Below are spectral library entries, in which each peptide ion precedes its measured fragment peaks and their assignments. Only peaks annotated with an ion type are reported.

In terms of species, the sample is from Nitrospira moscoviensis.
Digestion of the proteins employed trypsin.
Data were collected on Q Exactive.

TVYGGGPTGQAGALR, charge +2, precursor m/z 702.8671
mz[101.072]=7 = immonium Q; mz[127.087]=3 = int(GP-CO); mz[136.076]=71 = immonium Y; mz[155.082]=2 = int(GP); mz[171.114]=3 = int(PT-CO); mz[173.129]=100 = a2
mz[175.119]=19 = y1; mz[193.098]=3 = int(YG-CO); mz[199.109]=3 = int(PT); mz[201.124]=46 = b2; mz[212.105]=2 = int(GGP); mz[221.093]=11 = int(YG)
mz[238.120]=2 = int(GPT-H2O); mz[256.130]=3 = int(GPT); mz[278.115]=6 = int(YGG); mz[288.204]=7 = y2; mz[335.135]=6 = int(YGGG); mz[359.242]=3 = y3
mz[384.186]=2 = int(PTGQ); mz[416.263]=15 = y4; mz[435.745]=11 = y9++; mz[464.257]=3 = y10++; mz[487.299]=16 = y5; mz[521.273]=2 = y12++
mz[593.802]=3 = y13-H2O++; mz[615.361]=7 = y6; mz[672.380]=24 = y7; mz[773.428]=8 = y8; mz[870.481]=31 = y9; mz[927.505]=15 = y10
mz[984.522]=19 = y11; mz[1024.510]=3 = y12-NH3; mz[1041.545]=40 = y12; mz[1204.610]=32 = y13
Confidence in the match: 0.99